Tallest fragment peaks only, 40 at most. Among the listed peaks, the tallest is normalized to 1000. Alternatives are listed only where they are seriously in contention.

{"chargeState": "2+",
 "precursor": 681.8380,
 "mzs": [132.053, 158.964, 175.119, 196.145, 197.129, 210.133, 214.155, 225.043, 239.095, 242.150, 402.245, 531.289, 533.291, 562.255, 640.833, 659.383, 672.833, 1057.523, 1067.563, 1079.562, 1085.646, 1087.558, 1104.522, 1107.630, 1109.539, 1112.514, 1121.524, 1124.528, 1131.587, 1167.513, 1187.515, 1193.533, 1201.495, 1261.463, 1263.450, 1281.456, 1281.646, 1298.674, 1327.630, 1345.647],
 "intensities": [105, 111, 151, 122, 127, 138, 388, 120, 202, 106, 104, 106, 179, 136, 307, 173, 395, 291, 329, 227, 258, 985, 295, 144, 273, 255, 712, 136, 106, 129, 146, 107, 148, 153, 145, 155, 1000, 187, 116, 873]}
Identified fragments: 175.119 = y1, 214.155 = a2, 242.150 = b2, 402.245 = y3, 531.289 = y4, 659.383 = y5, 672.833 = precursor-18^2, 1057.523 = y9-64, 1121.524 = y9
Candidate sequences:
1. QIADM[+15.9949]EKEQVR	0.99
Theoretical neutral mass: 1361.6609 Da | Mass error: +0.4 ppm | Taxon: Candidatus Nitrosocaldus

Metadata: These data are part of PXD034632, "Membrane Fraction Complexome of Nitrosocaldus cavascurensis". The sample derives from Candidatus Nitrosocaldus cavascurensis. Recorded for this sample: material: cell membrane fraction; medium: freshwater medium with 1 mM ammonium chloride and 1 mM pyruvate; setting: bioreactor batch culture at 68 °C, pH 7.0; extract: n-dodecyl-beta-D-maltoside solubilized membrane proteins, blue-native PAGE gel bands. Peptides were produced with trypsin as the protease. Instrument = Q Exactive HF. Fragments with a clear isotope pattern were recalculated as singly charged ions.